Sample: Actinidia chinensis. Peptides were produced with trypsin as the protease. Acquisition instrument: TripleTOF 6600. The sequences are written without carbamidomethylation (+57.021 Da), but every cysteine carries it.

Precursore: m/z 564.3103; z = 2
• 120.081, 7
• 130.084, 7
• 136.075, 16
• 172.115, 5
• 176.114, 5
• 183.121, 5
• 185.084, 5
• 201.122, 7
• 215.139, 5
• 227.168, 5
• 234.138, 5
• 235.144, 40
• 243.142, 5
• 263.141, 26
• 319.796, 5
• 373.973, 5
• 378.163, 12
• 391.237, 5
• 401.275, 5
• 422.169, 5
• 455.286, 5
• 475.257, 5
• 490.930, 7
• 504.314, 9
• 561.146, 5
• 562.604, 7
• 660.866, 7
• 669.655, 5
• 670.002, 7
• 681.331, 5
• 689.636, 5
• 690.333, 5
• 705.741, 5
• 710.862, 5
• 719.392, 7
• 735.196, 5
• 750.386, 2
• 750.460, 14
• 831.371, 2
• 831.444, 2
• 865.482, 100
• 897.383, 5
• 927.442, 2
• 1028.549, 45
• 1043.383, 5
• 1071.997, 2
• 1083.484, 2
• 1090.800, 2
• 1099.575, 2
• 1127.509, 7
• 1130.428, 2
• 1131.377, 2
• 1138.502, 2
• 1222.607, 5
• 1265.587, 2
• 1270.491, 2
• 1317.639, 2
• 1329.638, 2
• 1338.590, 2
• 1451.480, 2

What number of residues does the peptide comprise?
Residue count: 9.

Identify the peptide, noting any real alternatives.
  VYDFVLMLK (99%)

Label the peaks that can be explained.
865.48: y7; 1028.55: y8; 235.14: a2; 263.14: b2; 136.08: immonium Y; 750.46: y6; 378.16: b3; 504.31: y4; 120.08: immonium F; 130.08: y1-NH3; 391.24: y3; 475.26: int DFVL

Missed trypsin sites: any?
Zero missed sites.

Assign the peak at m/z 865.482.
m/z 865.482 is labelled y7, which refers to the last 7 residues (DFVLMLK), charge 1+.

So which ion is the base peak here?
At m/z 865.482: y7, corresponding to the last 7 residues (DFVLMLK), charge 1+.

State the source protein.
Glutathione S-transferase (CEY00_Acc26473, A0A2R6PTJ4), residues 205 to 213.